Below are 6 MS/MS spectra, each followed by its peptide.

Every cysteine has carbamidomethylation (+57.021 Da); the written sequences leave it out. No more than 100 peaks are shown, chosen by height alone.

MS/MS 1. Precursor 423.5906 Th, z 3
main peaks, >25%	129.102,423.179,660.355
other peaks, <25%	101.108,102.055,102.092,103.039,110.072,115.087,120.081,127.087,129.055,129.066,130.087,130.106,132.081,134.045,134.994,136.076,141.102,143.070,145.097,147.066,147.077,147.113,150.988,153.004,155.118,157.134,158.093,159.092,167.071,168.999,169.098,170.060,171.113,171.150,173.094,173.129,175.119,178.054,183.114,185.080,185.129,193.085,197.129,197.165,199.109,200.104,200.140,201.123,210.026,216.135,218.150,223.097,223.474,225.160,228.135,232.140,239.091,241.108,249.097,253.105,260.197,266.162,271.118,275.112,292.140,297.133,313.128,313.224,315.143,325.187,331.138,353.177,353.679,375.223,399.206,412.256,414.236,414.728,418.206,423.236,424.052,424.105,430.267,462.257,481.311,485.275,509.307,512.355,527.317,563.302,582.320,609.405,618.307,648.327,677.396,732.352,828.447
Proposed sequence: KLAKPAPTSKLD (fairly confident, 90%)
Monoisotopic mass: 1267.7500 Da; Intensity explained: 13%; Bonds covered: 7 of 11; Source protein: Topoisomerase I damage affected protein 4 (TDA4, P47153); Taxon: Saccharomyces cerevisiae; Neutral mass: 1267.750 Da
Explained peaks: y6 = 660.355, y8 = 828.447, y5 = 563.302, y8(2+) = 414.728, y4 = 462.257, b3 = 313.224, y1 = 134.045, y3 = 375.223, b2-NH3 = 225.160, a1 = 101.108, b6 = 609.405

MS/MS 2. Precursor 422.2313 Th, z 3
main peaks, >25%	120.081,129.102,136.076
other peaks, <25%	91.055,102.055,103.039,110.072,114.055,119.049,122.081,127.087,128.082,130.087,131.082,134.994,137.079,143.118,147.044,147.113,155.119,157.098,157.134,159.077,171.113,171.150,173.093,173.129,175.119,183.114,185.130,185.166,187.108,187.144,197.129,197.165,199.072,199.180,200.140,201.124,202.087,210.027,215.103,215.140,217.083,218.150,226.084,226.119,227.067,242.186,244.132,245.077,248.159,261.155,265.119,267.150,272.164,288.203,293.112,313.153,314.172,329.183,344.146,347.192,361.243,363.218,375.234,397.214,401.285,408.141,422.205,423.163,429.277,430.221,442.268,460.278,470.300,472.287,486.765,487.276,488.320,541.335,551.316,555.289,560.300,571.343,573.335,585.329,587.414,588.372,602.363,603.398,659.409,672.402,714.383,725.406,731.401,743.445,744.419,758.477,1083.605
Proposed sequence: YEDVVAKLEAK (confident, 99%)
Monoisotopic mass: 1263.6711 Da; Intensity explained: 45%; Bonds covered: 10 of 10; Source protein: Large ribosomal subunit protein uL13A (RPL16A, P26784); Taxon: Saccharomyces cerevisiae; Neutral mass: 1263.672 Da
Explained peaks: imm. Y = 136.076, y1-H2O = 129.102, y6 = 659.409, y7 = 758.477, y1 = 147.113, a2 = 265.119, y2 = 218.150, imm. E = 102.055, y1-NH3 = 130.087, y5-NH3 = 571.343, y4 = 460.278, y5 = 588.372, imm. Y M+1 = 137.079, y2-H2O = 200.140, y2-NH3 = 201.124, y10-H2O = 1083.605, DVV internal = 314.172, y3-H2O = 329.183, b3 = 408.141, y3 = 347.192, EDV internal = 344.146, b2 = 293.112, y4-H2O = 442.268, y8(2+) = 429.277, y10(2+) = 551.316

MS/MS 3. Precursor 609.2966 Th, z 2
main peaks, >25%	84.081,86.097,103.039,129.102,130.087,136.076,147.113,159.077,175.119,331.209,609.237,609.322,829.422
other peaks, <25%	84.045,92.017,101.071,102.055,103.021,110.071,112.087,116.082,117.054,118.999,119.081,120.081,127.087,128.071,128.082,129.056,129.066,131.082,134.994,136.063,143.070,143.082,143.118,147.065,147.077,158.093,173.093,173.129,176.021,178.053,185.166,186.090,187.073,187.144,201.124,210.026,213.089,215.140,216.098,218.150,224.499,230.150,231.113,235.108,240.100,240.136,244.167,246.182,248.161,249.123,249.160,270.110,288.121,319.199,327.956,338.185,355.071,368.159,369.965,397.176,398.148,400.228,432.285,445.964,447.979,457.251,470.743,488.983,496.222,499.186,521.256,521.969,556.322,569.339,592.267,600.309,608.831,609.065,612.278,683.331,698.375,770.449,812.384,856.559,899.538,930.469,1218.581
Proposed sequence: TGETMEHIATK (confident, 99%)
Monoisotopic mass: 1216.5758 Da; Intensity explained: 35%; Bonds covered: 9 of 10; Source protein: Mitochondrial import inner membrane translocase subunit TIM44 (TIM44, Q01852); Taxon: Saccharomyces cerevisiae; Neutral mass: 1216.579 Da
Explained peaks: y1-H2O = 129.102, y1 = 147.113, b2 = 159.077, imm. K-NH3 = 84.081, imm. L/I = 86.097, y7 = 829.422, y1-NH3 = 130.087, y8 = 930.469, imm. E = 102.055, y5 = 569.339, b3 = 288.121, imm. H = 110.071, y3 = 319.199, a2 = 131.082, imm. E-H2O = 84.045, y2 = 248.161, y9-H2O(2+) = 521.256, y4 = 432.285, y6 = 698.375, MEH internal = 398.148, b3-H2O = 270.110, y2-H2O = 230.150, y7-NH3 = 812.384

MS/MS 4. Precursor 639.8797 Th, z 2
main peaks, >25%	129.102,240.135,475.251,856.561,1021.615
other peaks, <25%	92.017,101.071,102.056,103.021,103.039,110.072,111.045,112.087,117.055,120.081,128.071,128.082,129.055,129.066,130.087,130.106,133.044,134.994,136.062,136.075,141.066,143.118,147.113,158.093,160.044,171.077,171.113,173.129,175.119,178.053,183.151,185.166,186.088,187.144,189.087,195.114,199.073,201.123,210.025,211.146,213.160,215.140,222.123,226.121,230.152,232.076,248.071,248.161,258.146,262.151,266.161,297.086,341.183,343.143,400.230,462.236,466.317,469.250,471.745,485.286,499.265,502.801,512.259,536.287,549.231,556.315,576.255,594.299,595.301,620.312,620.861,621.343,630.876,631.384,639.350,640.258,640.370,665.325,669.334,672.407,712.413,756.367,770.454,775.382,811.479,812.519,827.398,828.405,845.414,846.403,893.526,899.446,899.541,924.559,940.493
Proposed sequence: EKPLVRPPNTK (confident, 99%)
Monoisotopic mass: 1277.7456 Da; Intensity explained: 40%; Bonds covered: 7 of 10; Source protein: Long-chain-fatty-acid--CoA ligase 1 (FAA1, P30624); Taxon: Saccharomyces cerevisiae; Neutral mass: 1277.745 Da
Explained peaks: y9 = 1021.615, y1-H2O = 129.102, b2-H2O = 240.135, b8-H2O = 899.541, y1 = 147.113, y5 = 556.315, y7 = 811.479, precursor-H2O(2+) = 630.876, y6 = 712.413, y1-NH3 = 130.087, y8 = 924.559, y1-H2O M+1 = 130.106, b2 = 258.146, a1 = 102.056, precursor-H2O(2+) M+1 = 631.384, PLVR internal = 466.317, imm. R-NH3 = 112.087, a2 = 230.152, y2 = 248.161, y9-NH3(2+) = 502.801

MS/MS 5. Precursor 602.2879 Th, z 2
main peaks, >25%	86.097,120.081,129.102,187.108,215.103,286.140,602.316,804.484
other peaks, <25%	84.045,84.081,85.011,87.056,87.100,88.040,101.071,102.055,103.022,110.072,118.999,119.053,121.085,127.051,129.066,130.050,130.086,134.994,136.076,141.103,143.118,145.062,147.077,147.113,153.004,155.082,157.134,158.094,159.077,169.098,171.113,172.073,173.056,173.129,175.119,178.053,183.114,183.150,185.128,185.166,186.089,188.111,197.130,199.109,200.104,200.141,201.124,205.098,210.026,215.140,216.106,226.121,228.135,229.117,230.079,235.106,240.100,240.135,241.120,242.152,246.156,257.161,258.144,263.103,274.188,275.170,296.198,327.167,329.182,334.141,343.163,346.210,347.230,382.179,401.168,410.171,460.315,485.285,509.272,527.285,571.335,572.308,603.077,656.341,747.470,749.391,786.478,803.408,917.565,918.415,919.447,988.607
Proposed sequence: DGLDFFYAQK (confident, 99%)
Monoisotopic mass: 1202.5608 Da; Intensity explained: 40%; Bonds covered: 8 of 9; Source protein: 60S ribosomal export protein NMD3 (NMD3, P38861); Taxon: Saccharomyces cerevisiae; Neutral mass: 1202.561 Da
Explained peaks: imm. L/I = 86.097, b3 = 286.140, imm. F = 120.081, y1-H2O = 129.102, y4 = 509.272, y1 = 147.113, a3 = 258.144, imm. K-NH3 = 84.081, y5 = 656.341, y3 = 346.210, imm. Y = 136.076, y1-NH3 = 130.086, y6 = 803.408, DFF internal = 410.171, imm. Q = 101.071, b2 = 173.056, y2-H2O = 257.161, y2 = 275.170, imm. Q-NH3 = 84.045, a2 = 145.062, imm. L/I M+1 = 87.100, b4 = 401.168, a1 = 88.040, imm. F M+1 = 121.085, y3-NH3 = 329.182, FYA internal = 382.179

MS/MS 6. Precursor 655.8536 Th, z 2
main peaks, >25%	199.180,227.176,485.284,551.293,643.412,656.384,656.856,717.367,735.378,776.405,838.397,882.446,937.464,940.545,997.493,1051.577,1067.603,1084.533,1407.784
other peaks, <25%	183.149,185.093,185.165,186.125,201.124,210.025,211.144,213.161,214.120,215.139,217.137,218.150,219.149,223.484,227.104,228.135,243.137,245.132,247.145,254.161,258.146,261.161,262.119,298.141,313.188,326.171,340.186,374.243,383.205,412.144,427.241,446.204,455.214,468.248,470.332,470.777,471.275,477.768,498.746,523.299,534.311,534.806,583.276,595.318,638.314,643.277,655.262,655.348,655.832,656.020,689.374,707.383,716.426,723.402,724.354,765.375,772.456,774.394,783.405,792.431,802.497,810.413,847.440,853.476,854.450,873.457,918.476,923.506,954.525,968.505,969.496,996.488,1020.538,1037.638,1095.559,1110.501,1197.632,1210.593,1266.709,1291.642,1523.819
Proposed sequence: ILFVNEM[Oxidation]STLK (confident, 99%)
Monoisotopic mass: 1309.6952 Da; Intensity explained: 16%; Bonds covered: 4 of 10; Source protein: Glycine dehydrogenase (decarboxylating), mitochondrial (GCV2, P49095); Taxon: Saccharomyces cerevisiae; Neutral mass: 1309.693 Da
Explained peaks: y9 = 1084.533, y7 = 838.397, a2 = 199.180, y8 = 937.464, b2 = 227.176, y9-CH4SO = 1020.538, y7-CH4SO = 774.394, b3 = 374.243, y6 = 724.354

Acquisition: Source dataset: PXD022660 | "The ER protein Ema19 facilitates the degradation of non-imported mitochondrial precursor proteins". Species in the dataset: Chlamydomonas reinhardtii and Saccharomyces cerevisiae. The study asks how the ER membrane protein Ema19 affects the fate of mitochondrial precursor proteins that fail to be imported in yeast. Yeast grown in full glucose medium, glass-bead lysis, GFP-Trap pull-down, on-bead trypsin digest, C18 stage tips; 30 cm C18 column, 90 min gradient, Q Exactive HF, data-dependent top15 HCD. The peptides result from digestion with trypsin. Spectrometer: Q Exactive HF. Processing: isotope clusters collapsed and converted to charge 1; other peaks left as measured.